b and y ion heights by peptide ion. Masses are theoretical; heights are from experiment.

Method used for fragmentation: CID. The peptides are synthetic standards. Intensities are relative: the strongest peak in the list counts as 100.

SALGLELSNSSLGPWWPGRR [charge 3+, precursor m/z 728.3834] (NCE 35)
243.1508: 7 y4(2+)
272.1605: 5 b3
329.1819: 9 b4
331.2201: 2 y2
336.1904: 3 y5(2+)
388.2415: 2 y3
429.2301: 2 y6(2+)
442.2660: 12 b5
477.7565: 6 y7(2+)
485.2943: 5 y4
506.2672: 23 y8(2+)
562.8093: 5 y9(2+)
571.3086: 14 b6
606.3253: 10 y10(2+)
649.8412: 8 y11(2+)
671.3736: 9 y5
684.3926: 23 b7
706.8627: 33 y12(2+)
750.3787: 59 y13(2+)
771.4247: 10 b8
806.9208: 28 y14(2+)
857.4529: 7 y6
871.4421: 97 y15(2+)
885.4677: 4 b9
927.9841: 36 y16(2+)
954.5057: 8 y7
956.4948: 100 y17(2+)
972.4996: 10 b10
1005.0156: 5 b19(2+)
1011.5272: 2 y8
1013.0369: 14 y18(2+)
1048.5554: 2 y19(2+)
1059.5317: 2 b11
1172.6157: 6 b12
1229.6372: 2 b13
1512.7693: 1 b15

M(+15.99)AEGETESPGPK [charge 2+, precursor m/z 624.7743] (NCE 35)
219.0798: 22 b2
244.1656: 3 y2
301.1870: 3 y3
348.1224: 32 b3
398.2398: 26 y4
405.1439: 5 b4
485.2718: 35 y5
515.7380: 9 y10(2+)
534.1865: 24 b5
614.3144: 20 y6
635.2341: 4 b6
715.3621: 67 y7
764.2767: 14 b7
844.4047: 16 y8
851.3087: 12 b8
901.4261: 100 y9
1005.3830: 1 b10
1030.4688: 50 y10
1101.5059: 5 y11
1102.4358: 3 b11

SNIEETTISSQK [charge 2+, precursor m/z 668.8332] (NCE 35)
202.0822: 17 b2
275.1714: 3 y2
315.1663: 20 b3
362.2034: 44 y3
444.2089: 17 b4
449.2354: 100 y4
511.7537: 2 y9(2+)
562.3195: 28 y5
568.2957: 31 y10(2+)
573.2515: 20 b5
625.3171: 4 y11(2+)
663.3672: 11 y6
764.4149: 57 y7
775.3469: 10 b7
888.4309: 25 b8
893.4575: 72 y8
975.4630: 21 b9
1022.5001: 92 y9
1062.4950: 2 b10
1135.5841: 29 y10
1190.5536: 5 b11

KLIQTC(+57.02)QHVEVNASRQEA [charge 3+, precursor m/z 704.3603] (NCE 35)
242.1863: 2 b2
331.1668: 2 y6(2+)
347.1561: 2 y3
355.2704: 8 b3
372.7073: 2 b6(2+)
437.7225: 2 y8(2+)
483.3289: 6 b4
502.2438: 4 y9(2+)
503.2572: 8 y4
505.2660: 54 b8(2+)
551.7780: 3 y10(2+)
554.8002: 34 b9(2+)
584.3766: 7 b5
590.2892: 28 y5
619.3215: 63 b10(2+)
620.3074: 27 y11(2+)
661.3264: 42 y6
668.8557: 100 b11(2+)
684.3367: 2 y12(2+)
725.8772: 12 b12(2+)
744.4073: 5 b6
761.3958: 20 b13(2+)
764.3521: 6 y13(2+)
775.3693: 45 y7
804.9117: 6 b14(2+)
814.8759: 22 y14(2+)
872.4658: 14 b7
874.4377: 29 y8
878.9052: 24 y15(2+)
882.9623: 14 b15(2+)
935.4472: 83 y16(2+)
946.9916: 21 b16(2+)
991.9893: 84 y17(2+)
1003.4803: 66 y9
1009.5248: 11 b8
1011.5129: 6 b17(2+)
1102.5487: 16 y10
1108.5931: 4 b9
1239.6077: 1 y11

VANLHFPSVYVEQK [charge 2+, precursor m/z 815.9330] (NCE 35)
275.1714: 3 y2
285.1557: 6 b3
398.2398: 4 b4
404.2140: 3 y3
475.2531: 4 y8(2+)
503.2824: 7 y4
535.2987: 23 b5
564.7955: 1 b10(2+)
614.3297: 3 b11(2+)
617.3168: 13 y10(2+)
666.3457: 12 y5
673.8588: 6 y11(2+)
678.8510: 4 b12(2+)
682.3671: 63 b6
730.8802: 14 y12(2+)
742.8802: 2 b13(2+)
765.4141: 3 y6
766.3988: 11 y13(2+)
779.4199: 6 b7
852.4462: 4 y7
866.4519: 1 b8
949.4989: 100 y8
965.5203: 11 b9
1096.5674: 64 y9
1128.5836: 11 b10
1227.6521: 16 b11
1233.6262: 32 y10
1346.7103: 2 y11
1356.6947: 13 b12
1484.7533: 7 b13

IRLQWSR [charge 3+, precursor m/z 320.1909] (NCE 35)
131.5791: 4 y2(2+)
135.5999: 1 b2(2+)
175.1190: 8 y1
192.1419: 5 b3(2+)
224.6188: 18 y3(2+)
256.1712: 53 b4(2+)
262.1510: 52 y2
270.1924: 37 b2
288.6481: 5 y4(2+)
345.1901: 53 y5(2+)
349.2108: 23 b5(2+)
383.2765: 9 b3
392.7269: 4 b6(2+)
423.2407: 58 y6(2+)
448.2303: 100 y3
511.3351: 22 b4
576.2889: 1 y4